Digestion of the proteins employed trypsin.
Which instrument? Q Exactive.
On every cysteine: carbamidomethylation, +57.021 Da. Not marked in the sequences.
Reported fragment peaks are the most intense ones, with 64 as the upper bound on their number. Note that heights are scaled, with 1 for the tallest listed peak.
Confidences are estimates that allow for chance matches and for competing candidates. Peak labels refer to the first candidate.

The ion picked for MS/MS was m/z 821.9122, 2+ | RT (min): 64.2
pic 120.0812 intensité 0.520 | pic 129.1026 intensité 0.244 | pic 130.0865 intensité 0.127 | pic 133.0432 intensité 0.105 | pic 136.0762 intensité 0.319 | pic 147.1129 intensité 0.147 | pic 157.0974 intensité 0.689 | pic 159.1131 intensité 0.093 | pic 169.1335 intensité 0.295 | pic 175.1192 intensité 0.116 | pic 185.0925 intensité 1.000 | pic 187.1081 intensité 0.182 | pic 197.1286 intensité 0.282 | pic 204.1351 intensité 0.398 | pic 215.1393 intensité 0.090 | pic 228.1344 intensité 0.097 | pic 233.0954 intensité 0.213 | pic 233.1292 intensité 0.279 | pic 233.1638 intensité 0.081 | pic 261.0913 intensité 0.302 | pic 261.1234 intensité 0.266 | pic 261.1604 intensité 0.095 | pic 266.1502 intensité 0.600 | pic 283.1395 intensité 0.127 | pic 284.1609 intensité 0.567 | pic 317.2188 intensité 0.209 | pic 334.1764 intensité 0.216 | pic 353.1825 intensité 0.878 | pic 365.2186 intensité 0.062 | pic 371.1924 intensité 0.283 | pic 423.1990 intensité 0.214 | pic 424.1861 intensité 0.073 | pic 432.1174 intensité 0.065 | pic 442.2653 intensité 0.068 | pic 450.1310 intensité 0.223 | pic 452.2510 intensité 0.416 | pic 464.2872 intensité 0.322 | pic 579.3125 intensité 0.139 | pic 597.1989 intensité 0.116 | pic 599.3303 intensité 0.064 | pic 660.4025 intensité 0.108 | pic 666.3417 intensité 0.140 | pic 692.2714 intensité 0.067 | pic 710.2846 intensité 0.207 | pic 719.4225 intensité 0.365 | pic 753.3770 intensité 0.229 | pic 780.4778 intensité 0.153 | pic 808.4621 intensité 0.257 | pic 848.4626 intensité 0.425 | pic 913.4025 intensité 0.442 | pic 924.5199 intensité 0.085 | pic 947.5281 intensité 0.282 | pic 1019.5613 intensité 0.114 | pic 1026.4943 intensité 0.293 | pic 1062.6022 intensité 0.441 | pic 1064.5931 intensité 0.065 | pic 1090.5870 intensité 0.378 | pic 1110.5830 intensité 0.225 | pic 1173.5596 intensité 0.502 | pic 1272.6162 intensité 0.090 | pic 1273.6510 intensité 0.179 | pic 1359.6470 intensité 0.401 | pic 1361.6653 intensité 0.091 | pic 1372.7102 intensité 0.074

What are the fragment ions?
imm. F	120.0812
y1-18	129.1026
y1-17	130.0865
imm. C(cam)	133.0432
y1	147.1129
a2	157.0974
internal PV-28	169.1335
b2	185.0925
y2-17	187.1081
internal PV	197.1286
y2	204.1351
internal FI-28	233.1638
internal FI	261.1604
b3-18	266.1502
b3	284.1609
y3	317.2188
internal SVF	334.1764
b4-18	353.1825
b4	371.1924
internal CSSD	450.1310
b5-18	452.2510
y4	464.2872
y5	579.3125
y6	666.3417
y7	753.3770
y8	913.4025
y9	1026.4943
y10	1173.5596
y11	1272.6162
y12	1359.6470

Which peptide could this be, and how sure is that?
SPVSVFICSSDFLGK 99%
Probably mixed in: VQDVRPIPNAPYYVEGIFNLR [z=3] - y1 175.1192, b2 228.1344, y6 719.4225, b7 808.4621, y7 848.4626, y8 947.5281, b9 1019.5613, y10 1273.6510